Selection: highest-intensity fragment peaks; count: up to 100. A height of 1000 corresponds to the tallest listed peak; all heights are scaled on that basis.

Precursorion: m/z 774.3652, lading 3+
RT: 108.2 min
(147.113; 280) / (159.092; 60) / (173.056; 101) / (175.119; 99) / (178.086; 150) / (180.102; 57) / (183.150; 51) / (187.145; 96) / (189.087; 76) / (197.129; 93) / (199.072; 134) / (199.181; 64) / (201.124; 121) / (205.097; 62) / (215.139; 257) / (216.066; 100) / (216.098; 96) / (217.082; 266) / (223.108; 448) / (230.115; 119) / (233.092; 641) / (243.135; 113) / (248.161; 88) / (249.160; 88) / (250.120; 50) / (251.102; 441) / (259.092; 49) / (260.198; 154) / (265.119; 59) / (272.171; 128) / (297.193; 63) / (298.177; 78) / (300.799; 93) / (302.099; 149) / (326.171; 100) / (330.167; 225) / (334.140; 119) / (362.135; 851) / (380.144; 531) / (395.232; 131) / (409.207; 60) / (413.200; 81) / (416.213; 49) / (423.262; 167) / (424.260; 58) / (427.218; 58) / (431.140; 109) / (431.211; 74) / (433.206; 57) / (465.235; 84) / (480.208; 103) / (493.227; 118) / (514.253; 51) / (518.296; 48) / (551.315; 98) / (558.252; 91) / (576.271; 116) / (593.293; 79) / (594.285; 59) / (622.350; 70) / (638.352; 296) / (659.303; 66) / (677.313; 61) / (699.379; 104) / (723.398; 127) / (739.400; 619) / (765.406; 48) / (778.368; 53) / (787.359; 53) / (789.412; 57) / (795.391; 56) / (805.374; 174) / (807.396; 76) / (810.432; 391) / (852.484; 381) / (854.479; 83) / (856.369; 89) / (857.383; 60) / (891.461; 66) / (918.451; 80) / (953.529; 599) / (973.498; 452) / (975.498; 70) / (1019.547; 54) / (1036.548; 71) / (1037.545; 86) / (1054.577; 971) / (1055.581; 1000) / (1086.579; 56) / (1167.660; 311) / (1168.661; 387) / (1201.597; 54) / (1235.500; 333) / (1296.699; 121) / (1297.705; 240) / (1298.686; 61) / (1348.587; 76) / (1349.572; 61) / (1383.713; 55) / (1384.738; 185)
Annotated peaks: 147.113: y1, 173.056: b2, 248.161: y2, 302.099: b3, 395.232: y3, 431.140: b4, 622.350: y5, 723.398: y6, 810.432: y7, 856.369: b8, 973.498: y8, 1086.579: y9, 1201.597: y10, 1235.500: b11, 1348.587: b12
Rank 1: DGEEPAKEYTDIYSTNIFTK [very strong]
Molecular formula: C103H153N23O38; Protein match: Arylsulfatase B (Arsb, P50430); Organism: Rattus norvegicus; Order not fixed by the main ion series: D1-G2, P5-E8, Y9-T10, N16-I17
Probably mixed in: YSELTTLTSQYIK/2 at m/z 773.91, with 251.102: b2, 260.198: y2, 380.144: b3, 423.262: y3, 493.227: b4, 551.315: y4, 638.352: y5, 739.400: y6, 852.484: y7, 953.529: y8, 1054.577: y9, 1167.660: y10, 1296.699: y11

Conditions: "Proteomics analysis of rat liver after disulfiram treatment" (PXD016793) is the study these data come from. Sample species: Rattus norvegicus. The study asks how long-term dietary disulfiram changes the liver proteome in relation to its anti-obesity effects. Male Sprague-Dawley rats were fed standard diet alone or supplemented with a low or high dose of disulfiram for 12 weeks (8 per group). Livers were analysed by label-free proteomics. The sample: strain: Sprague-Dawley; material: liver; treatment: disulfiram; dose: 100 mg/kg body weight; medium: standard diet; time: 12 weeks. Cleaved with trypsin. Fragmentation by HCD; spectra measured on Q Exactive.